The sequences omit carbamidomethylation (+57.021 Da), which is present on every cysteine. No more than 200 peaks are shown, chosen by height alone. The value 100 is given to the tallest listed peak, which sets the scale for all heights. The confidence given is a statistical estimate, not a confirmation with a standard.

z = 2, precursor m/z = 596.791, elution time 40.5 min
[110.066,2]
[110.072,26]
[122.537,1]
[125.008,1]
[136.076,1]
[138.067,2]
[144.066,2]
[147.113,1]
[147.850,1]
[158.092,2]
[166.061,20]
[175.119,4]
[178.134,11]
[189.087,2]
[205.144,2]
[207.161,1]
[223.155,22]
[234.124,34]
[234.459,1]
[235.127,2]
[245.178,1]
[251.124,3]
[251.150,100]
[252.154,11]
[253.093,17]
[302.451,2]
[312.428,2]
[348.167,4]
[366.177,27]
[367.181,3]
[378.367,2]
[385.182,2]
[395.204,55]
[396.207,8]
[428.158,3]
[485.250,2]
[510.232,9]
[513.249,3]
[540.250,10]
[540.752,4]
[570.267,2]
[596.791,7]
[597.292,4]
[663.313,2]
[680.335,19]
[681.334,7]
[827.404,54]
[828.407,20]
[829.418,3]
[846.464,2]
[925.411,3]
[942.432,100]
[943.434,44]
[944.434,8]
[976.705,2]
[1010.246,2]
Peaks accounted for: y1 +R = 175.119, y3 +GY = 395.204, y4 +D = 510.232, y6 +GL = 680.335, y7 +F = 827.404, y8 +D = 942.432, y9(2+) +H = 540.250, b2 +LH = 251.150, b3 +D = 366.177, b4 +F = 513.249, b5 +G = 570.267, y1-17 = 158.092, y6-17 = 663.313, y8-17 = 925.411, b3-18 = 348.167, a2 = 223.155, a4 = 485.250, p(2+) = 596.791, internal HD = 253.093, immonium H = 110.072, immonium Y = 136.076, b2 iso1 = 252.154, b3 iso1 = 367.181, y3 iso1 = 396.207, y9(2+) iso1 = 540.752, p(2+) iso1 = 597.292, y6 iso1 = 681.334, y7 iso1 = 828.407, y7 iso2 = 829.418, y8 iso1 = 943.434, y8 iso2 = 944.434
Best hit: LHDFGLDGYR [very high, 99%]
Mods: none | Calculated mass: 1191.5673 Da | Explained intensity: 85% | Bonds covered: 8 of 9 | Source protein: Sperm acrosome membrane-associated protein 3 (SPACA3, Q8IXA5) | Protein positions: 99-108 | Taxon: Homo sapiens | Measured neutral mass: 1191.567 Da | Order not fixed by the main ion series: G8-Y9

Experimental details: This one is from Homo sapiens. Acquired with HCD fragmentation.